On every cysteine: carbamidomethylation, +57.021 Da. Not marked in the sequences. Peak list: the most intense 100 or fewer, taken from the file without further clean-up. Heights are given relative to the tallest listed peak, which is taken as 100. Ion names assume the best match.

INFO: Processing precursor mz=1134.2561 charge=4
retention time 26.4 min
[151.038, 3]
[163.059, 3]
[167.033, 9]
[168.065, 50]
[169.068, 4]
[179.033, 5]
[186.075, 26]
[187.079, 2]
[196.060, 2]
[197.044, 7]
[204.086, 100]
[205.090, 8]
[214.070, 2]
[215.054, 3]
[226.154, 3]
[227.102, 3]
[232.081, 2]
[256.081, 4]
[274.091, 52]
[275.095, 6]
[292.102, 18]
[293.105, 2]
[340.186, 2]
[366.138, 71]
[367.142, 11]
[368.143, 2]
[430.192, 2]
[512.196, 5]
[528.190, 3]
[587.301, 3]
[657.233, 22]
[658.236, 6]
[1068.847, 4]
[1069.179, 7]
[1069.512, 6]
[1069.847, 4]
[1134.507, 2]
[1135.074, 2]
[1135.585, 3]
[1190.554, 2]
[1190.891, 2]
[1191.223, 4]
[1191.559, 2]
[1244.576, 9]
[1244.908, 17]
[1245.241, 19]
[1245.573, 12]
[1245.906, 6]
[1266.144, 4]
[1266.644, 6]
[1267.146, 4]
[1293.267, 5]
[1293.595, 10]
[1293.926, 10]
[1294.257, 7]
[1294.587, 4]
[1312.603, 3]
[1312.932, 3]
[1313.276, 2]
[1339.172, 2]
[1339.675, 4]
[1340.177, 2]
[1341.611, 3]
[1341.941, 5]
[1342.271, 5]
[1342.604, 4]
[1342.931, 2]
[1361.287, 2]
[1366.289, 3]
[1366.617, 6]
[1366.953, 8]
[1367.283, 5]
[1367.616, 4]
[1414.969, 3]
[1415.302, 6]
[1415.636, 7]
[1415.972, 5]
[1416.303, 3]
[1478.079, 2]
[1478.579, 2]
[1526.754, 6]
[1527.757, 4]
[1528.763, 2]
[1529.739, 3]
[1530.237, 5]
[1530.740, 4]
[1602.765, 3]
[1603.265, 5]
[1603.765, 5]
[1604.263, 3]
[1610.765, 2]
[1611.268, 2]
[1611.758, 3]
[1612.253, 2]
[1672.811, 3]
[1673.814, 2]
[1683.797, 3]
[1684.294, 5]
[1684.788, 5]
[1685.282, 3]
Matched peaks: nothing assigned
Proposed peptides: no peptide assigned
Neutral mass: 4532.995 Da

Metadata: Proteolysis: trypsin. Fragmentation was done with HCD.